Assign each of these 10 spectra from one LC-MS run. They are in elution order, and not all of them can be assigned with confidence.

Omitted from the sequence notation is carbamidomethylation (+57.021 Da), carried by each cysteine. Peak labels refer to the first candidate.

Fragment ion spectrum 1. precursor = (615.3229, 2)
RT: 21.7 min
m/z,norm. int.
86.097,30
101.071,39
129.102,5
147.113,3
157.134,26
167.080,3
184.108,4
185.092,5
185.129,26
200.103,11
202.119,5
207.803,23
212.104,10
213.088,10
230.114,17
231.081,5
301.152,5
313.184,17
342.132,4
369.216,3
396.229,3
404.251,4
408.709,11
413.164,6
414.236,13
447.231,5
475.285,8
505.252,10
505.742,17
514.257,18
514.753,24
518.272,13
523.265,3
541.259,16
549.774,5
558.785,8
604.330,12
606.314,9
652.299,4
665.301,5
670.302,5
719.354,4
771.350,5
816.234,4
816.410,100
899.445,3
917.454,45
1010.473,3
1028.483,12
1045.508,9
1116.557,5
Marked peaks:
86.097	imm. L/I
101.071	imm. Q
129.102	y1-H2O
147.113	y1
157.134	a2
185.092	internal PD-CO
185.129	b2
200.103	internal AQ
202.119	internal QT-CO
212.104	internal QT-H2O
213.088	internal PD
230.114	internal QT
301.152	internal AQT
313.184	b3
342.132	internal PDE
396.229	b4-H2O
404.251	y3
408.709	y7²⁺
413.164	internal PDEA
414.236	b4
475.285	y4
514.257	y9-H2O²⁺
514.753	y9-NH3²⁺
523.265	y9²⁺
541.259	internal PDEAK
549.774	y10-H2O²⁺
558.785	y10²⁺
604.330	y5
606.314	parent-H2O²⁺
670.302	internal PDEAKE
719.354	y6
816.410	y7
899.445	y8-H2O
917.454	y8
1028.483	y9-NH3
1045.508	y9
1116.557	y10
Best match: LAQTPDEAKEK
Posterior probability: 99%
Theoretical neutral mass: 1228.6299 Da; Matched intensity: 84%; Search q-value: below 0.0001; Protein: Succinate--CoA ligase [ADP-forming] subunit beta (sucC, A0A9R0NRH5)

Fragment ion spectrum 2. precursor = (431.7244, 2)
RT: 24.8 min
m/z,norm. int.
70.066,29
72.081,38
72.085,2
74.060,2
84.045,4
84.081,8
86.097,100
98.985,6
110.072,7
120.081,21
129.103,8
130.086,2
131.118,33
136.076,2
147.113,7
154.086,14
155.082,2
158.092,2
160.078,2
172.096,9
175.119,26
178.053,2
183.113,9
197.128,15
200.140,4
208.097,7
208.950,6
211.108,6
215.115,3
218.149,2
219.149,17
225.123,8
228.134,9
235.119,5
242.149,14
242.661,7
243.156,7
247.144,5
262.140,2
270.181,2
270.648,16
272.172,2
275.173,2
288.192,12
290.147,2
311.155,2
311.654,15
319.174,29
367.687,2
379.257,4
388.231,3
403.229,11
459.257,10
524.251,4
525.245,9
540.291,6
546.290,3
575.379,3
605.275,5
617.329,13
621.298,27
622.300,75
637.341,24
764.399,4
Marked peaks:
70.066	imm. P
84.045	imm. E-H2O
86.097	imm. L/I
136.076	imm. Y
158.092	y1-NH3
175.119	y1
225.123	b2-NH3
242.149	b2
311.155	y5²⁺
524.251	y4
621.298	y5
Best match: LQPGYER
Posterior probability: 65%
Could also be: another sequence or form (prob. 35%)

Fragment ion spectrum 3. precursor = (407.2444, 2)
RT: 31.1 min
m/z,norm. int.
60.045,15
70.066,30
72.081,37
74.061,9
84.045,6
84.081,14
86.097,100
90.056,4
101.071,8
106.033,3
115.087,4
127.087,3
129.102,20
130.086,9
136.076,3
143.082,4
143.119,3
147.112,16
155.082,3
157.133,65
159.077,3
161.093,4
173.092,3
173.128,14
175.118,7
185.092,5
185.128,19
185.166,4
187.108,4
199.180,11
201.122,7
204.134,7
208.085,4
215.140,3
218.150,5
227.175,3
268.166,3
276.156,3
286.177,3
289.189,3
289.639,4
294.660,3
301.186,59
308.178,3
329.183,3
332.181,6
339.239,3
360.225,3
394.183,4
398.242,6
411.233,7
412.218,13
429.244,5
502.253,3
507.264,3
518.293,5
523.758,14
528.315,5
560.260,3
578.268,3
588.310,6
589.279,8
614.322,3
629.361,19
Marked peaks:
70.066	imm. P
72.081	imm. V
74.061	imm. T
84.045	imm. Q-NH3
84.081	imm. K-NH3
86.097	imm. L/I
101.071	imm. Q
127.087	internal PG-CO
129.102	y1-H2O
130.086	y1-NH3
147.112	y1
155.082	internal PG
157.133	a2
173.128	internal TV-CO
185.128	b2
187.108	y2-NH3
201.122	internal TV
204.134	y2
215.140	internal LT
268.166	b3-H2O
286.177	b3
301.186	y3
329.183	internal TVQ
398.242	parent-H2O²⁺
411.233	y4-H2O
412.218	y4-NH3
429.244	y4
528.315	y5
629.361	y6
Best match: ALTVQPGK
Posterior probability: 99%
Theoretical neutral mass: 812.4756 Da; Matched intensity: 75%; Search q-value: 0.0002; Protein: Uracil-DNA glycosylase (ung, A0A9R0NTB0)

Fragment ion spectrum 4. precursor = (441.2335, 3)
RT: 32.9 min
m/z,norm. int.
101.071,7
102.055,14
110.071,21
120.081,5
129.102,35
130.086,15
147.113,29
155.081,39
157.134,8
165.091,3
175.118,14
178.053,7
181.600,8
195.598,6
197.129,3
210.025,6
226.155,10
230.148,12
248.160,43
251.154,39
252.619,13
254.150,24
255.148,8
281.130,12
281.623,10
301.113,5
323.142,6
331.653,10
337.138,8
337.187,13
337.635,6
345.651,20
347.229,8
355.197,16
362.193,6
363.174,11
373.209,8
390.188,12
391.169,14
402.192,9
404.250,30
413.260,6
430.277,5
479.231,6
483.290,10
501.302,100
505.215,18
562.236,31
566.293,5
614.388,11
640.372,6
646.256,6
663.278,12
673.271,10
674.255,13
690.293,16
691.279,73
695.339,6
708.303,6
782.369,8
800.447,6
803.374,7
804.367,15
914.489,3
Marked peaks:
101.071	a1
102.055	imm. E
110.071	imm. H
129.102	y1-H2O
130.086	y1-NH3
147.113	y1
155.081	internal PG
195.598	b4-H2O²⁺
230.148	y2-H2O
248.160	y2
251.154	y5²⁺
252.619	b5-H2O²⁺
254.150	internal PGV
281.130	b6-H2O²⁺
281.623	b6-NH3²⁺
301.113	internal NGE
345.651	b7-H2O²⁺
347.229	y3
355.197	internal PGVT
390.188	b4-H2O
391.169	b4-NH3
402.192	b8-H2O²⁺
404.250	y4
479.231	b10-H2O²⁺
483.290	y5-H2O
501.302	y5
505.215	b5-NH3
562.236	b6-NH3
614.388	y6
690.293	b7-H2O
691.279	b7-NH3
708.303	b7
800.447	y8
803.374	b8-H2O
804.367	b8-NH3
914.489	y9
Best match: QAAHNGELPGVTK
Posterior probability: 99%
Theoretical neutral mass: 1320.6786 Da; Matched intensity: 77%; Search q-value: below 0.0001; Protein: Small ribosomal subunit protein uS14 (rpsN, A0A9R0UAB7)

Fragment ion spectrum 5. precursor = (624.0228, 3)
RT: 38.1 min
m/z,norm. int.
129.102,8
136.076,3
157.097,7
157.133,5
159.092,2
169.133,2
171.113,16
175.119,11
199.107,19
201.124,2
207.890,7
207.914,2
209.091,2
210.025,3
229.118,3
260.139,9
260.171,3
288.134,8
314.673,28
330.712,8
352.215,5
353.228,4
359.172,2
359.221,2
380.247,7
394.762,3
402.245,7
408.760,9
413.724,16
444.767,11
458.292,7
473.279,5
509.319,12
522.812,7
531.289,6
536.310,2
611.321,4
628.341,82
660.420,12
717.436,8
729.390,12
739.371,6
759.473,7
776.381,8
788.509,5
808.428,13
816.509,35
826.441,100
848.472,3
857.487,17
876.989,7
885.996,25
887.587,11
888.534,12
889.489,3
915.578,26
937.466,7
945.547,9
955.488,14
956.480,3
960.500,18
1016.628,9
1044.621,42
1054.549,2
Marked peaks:
129.102	a2
157.097	b2
171.113	internal PT-CO
175.119	y1
199.107	internal PT
201.124	internal VE-CO
229.118	internal VE
314.673	y5²⁺
352.215	b7²⁺
353.228	internal PVR
402.245	y3
408.760	b8²⁺
413.724	y7²⁺
458.292	b9²⁺
509.319	b5
522.812	b10²⁺
531.289	y4
536.310	internal PPLVE
611.321	y5-NH3
628.341	y5
660.420	internal PVRPPL
729.390	y6
788.509	a8
808.428	y7-H2O
816.509	b8
826.441	y7
848.472	b16²⁺
857.487	y15²⁺
876.989	y16-H2O²⁺
885.996	y16²⁺
887.587	a9
915.578	b9
937.466	y8-H2O
955.488	y8
1016.628	a10
1044.621	b10
1054.549	y9
Best match: VGPVRPPLVEPTPEQVR
Posterior probability: 99%
Theoretical neutral mass: 1869.0472 Da; Matched intensity: 79%; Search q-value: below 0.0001; Protein: Probable 5-dehydro-4-deoxyglucarate dehydratase (RAM_30640, A0A9R0P1J7)

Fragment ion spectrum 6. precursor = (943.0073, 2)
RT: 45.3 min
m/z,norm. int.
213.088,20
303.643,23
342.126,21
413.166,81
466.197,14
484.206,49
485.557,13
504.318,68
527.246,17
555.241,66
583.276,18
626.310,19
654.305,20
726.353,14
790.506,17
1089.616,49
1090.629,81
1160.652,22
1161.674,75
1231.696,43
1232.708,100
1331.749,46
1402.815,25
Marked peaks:
213.088	internal PD
342.126	internal PDE
413.166	b4
466.197	b5-H2O
484.206	b5
504.318	y4
527.246	a6
555.241	b6
626.310	a7
654.305	b7
1089.616	y10
1160.652	y11
1231.696	y12
Best match: APDEAAVAAGLEASKPFIK
Posterior probability: 90%
Theoretical neutral mass: 1883.9993 Da; Matched intensity: 54%; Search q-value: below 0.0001; Protein: Polyribonucleotide nucleotidyltransferase (pnp, A0A9R0UBP2)

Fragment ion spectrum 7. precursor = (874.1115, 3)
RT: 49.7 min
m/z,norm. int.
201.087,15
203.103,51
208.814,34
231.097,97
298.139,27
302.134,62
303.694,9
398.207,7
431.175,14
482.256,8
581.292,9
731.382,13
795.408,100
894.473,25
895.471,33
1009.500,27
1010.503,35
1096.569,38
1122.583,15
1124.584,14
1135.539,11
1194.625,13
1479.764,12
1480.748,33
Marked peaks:
201.087	internal EA
203.103	a2
231.097	b2
298.139	internal AEP
302.134	b3
398.207	y7²⁺
431.175	b4
795.408	y7
894.473	y8
1009.500	y9
1122.583	y10
Best match: TEAEPAESLTIGDLAIDVPGHEVTR
Posterior probability: 90%
Theoretical neutral mass: 2619.3028 Da; Matched intensity: 63%; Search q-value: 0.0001; Protein: DNA-binding response regulator MtrA (RAM_41070, A0A9R0P5H1)

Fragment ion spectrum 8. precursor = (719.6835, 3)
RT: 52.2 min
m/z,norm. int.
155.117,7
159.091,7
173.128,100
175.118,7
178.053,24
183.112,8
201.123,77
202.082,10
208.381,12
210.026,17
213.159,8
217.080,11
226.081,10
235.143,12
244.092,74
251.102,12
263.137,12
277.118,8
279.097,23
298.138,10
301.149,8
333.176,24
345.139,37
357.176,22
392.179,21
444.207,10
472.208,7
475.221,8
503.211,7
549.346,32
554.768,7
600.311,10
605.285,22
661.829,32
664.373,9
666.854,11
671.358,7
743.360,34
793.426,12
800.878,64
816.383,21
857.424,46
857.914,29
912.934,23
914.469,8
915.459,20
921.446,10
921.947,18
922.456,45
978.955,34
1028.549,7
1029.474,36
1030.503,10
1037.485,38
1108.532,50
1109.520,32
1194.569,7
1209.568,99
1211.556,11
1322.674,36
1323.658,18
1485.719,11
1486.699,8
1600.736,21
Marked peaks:
173.128	a2
183.112	b2-H2O
201.123	b2
217.080	internal TD
244.092	internal DQ
251.102	internal DY-CO
279.097	internal DY
298.138	b3-H2O
345.139	internal TDQ
357.176	internal DQI
392.179	internal IDY
444.207	b4
549.346	y4
554.768	y9²⁺
605.285	y10²⁺
661.829	y11²⁺
664.373	y5
743.360	y12²⁺
793.426	y6
800.878	y13²⁺
857.424	y14²⁺
912.934	y15-NH3²⁺
921.446	y15²⁺
921.947	y15²⁺ 13C
922.456	y7
978.955	y16²⁺
1029.474	y17²⁺
1037.485	y8
1108.532	y9
1209.568	y10
1322.674	y11
1485.719	y12
1600.736	y13
Best match: VTDQIDYLTADEEDRFVK
Posterior probability: 99%
Theoretical neutral mass: 2156.0273 Da; Matched intensity: 74%; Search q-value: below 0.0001; Protein: DNA-directed RNA polymerase subunit beta (rpoB, Q9L637)

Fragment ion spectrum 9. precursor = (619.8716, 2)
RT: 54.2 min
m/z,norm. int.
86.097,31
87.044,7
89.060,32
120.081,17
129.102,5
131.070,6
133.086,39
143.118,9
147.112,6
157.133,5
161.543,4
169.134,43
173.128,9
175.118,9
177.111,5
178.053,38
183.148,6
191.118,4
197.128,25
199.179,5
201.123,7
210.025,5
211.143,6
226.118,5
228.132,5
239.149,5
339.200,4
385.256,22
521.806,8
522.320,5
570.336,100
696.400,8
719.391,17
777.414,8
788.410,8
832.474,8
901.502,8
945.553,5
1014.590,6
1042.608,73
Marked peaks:
86.097	imm. L/I
129.102	y1-H2O
147.112	y1
169.134	a2
183.148	internal PL-CO
197.128	b2
211.143	internal PL
521.806	y10²⁺
570.336	y11²⁺
719.391	y7
832.474	y8
945.553	y9
1042.608	y10
Best match: VPPLIELTGATK
Posterior probability: 99%
Theoretical neutral mass: 1237.7282 Da; Matched intensity: 54%; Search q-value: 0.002; Protein: Sulfonate/nitrate/taurine ABC transporter ATPase (RAM_01300, A0A9R0NQI2)

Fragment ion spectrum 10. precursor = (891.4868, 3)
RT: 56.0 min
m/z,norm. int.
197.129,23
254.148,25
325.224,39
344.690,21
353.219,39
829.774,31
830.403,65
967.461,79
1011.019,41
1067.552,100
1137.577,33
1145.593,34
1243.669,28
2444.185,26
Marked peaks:
197.129	internal VP
254.148	internal PVG
830.403	y7
967.461	y8
1011.019	y18²⁺
1067.552	y19²⁺
1137.577	y10
1145.593	y21²⁺
1243.669	y23²⁺
Best match: SVPVGVLAELSEQLIAVHGQNDQLR
Posterior probability: 90%
Theoretical neutral mass: 2671.4293 Da; Matched intensity: 73%; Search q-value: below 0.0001; Protein: DNA repair protein RecN (RAM_30900, A0A9R0UBF2)

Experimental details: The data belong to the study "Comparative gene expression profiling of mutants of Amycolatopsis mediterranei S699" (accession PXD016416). The sample under study is from Amycolatopsis mediterranei S699. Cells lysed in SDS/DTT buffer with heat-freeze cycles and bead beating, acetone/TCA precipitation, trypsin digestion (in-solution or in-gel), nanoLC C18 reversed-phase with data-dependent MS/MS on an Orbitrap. The digestion used trypsin. Acquisition was done on Q Exactive.